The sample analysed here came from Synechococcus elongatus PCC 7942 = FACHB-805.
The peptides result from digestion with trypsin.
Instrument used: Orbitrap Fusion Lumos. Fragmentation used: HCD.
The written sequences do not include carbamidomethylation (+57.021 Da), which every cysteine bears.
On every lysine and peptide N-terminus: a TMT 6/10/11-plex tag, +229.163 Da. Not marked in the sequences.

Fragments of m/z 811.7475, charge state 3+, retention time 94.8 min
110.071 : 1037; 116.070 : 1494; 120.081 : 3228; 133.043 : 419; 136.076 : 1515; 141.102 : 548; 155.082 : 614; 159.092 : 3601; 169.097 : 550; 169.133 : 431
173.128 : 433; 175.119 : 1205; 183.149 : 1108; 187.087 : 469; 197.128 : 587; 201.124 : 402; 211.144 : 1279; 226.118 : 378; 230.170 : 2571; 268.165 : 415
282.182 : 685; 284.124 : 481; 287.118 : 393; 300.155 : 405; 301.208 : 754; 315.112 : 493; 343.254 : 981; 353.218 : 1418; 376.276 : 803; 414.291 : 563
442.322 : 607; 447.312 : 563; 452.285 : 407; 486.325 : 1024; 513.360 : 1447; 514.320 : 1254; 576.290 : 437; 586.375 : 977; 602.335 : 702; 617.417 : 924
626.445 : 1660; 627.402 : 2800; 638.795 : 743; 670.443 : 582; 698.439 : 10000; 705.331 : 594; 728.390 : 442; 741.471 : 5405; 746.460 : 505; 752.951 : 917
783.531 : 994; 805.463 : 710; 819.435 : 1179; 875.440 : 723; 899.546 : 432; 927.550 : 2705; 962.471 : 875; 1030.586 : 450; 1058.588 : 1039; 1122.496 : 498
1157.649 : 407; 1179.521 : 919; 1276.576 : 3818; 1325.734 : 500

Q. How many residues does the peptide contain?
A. 19 residues in total.

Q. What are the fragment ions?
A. 175.12 y1, 576.29 y4, 705.33 y5, 875.44 y7, 962.47 y8, 1122.50 y9, 1179.52 y10, 1276.58 y11, 638.80 y11²⁺, 301.21 b1, 414.29 b2, 513.36 b3, 626.45 b4, 741.47 b5, 927.55 b6, 1058.59 b7, 1157.65 b8, 899.55 a6, 1030.59 a7, 300.16 int GLE, 315.11 int PGC, 133.04 Imm-C(cam), 159.09 Imm-W, 230.17 whole tag

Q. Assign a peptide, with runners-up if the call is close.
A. ALVLDWMVPGCSGLEICQR, probability 99%

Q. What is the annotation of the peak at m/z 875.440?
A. At m/z 875.440: y7, corresponding to the last 7 residues (GLEICQR), charge 1+.

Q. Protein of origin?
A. ANL23 (Synpcc7942_B2647, Q8KUV6), residues 47 to 65; number of other genes with the same peptide: 1.

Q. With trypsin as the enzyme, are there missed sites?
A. None.